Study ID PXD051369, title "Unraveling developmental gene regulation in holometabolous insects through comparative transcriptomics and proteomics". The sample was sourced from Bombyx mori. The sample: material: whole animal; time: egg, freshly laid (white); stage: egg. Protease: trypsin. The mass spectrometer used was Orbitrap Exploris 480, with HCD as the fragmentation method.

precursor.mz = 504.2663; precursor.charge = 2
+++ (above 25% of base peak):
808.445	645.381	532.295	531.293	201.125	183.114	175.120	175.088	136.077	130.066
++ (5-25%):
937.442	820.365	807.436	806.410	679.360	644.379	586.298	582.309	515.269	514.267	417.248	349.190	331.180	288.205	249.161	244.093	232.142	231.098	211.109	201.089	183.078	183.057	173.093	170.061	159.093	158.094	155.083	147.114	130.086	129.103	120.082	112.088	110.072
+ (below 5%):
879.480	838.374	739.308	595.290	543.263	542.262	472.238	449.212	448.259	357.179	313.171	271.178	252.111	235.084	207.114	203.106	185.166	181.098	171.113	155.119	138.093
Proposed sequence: EAYINELR (firm)
Modifications: none | Molecular formula: C44H70N12O15 | Mass error: +9.6 ppm | Intensity explained: 31% | Backbone bonds with an ion: 6 of 7 | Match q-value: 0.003 | Neutral mass: 1006.518 Da | Stretches of unproven order: E1-A2
Matched peaks: imm R-17 112.09; imm Y 136.08; y1-17 158.09; a2 173.09; y1 175.12; b2-18 183.08; b2 201.09; y2-17 271.18; y2 288.21; int INE 357.18; y3 417.25; y4-17 514.27; y4 531.29; y5 644.38; y6 807.44